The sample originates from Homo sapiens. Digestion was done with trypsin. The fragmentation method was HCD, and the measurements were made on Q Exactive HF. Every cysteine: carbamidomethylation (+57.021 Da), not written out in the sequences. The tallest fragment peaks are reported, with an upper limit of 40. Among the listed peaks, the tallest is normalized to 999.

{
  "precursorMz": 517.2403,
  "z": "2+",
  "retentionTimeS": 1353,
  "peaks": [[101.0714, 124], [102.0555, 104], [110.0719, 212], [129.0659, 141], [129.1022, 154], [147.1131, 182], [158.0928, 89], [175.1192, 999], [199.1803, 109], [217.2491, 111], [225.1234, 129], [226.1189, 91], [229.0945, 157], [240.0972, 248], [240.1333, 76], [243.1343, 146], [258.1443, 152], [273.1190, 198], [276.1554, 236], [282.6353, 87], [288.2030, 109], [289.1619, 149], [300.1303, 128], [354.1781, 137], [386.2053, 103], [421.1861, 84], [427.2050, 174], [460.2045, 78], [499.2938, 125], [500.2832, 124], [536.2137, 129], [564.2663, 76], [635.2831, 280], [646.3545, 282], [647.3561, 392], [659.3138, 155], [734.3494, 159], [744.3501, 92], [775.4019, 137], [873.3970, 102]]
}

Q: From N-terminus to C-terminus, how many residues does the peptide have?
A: 11 residues.

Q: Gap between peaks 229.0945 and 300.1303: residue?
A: Delta = 71.0358; match: alanine (A) (residue mass 71.0371).

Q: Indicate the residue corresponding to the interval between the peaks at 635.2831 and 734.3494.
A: Spacing 99.0663 -> valine (V), residue mass 99.0684.

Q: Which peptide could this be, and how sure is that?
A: GGNAVVDGCGK (prob. 99%)

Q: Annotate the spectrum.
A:
y1-H2O 129.1022
y1 147.1131
b3 229.0945
b4 300.1303
y4 421.1861
y5 536.2137
y6 635.2831
y7 734.3494

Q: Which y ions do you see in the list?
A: y1, y4, y5, y6 and y7.

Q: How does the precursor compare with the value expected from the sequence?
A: By calculation the m/z is 517.2402, which means an error of +0.2 ppm.

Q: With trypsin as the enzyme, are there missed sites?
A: No.

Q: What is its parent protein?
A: Glutamate--cysteine ligase catalytic subunit (GCLC, P48506), residues 493 to 503.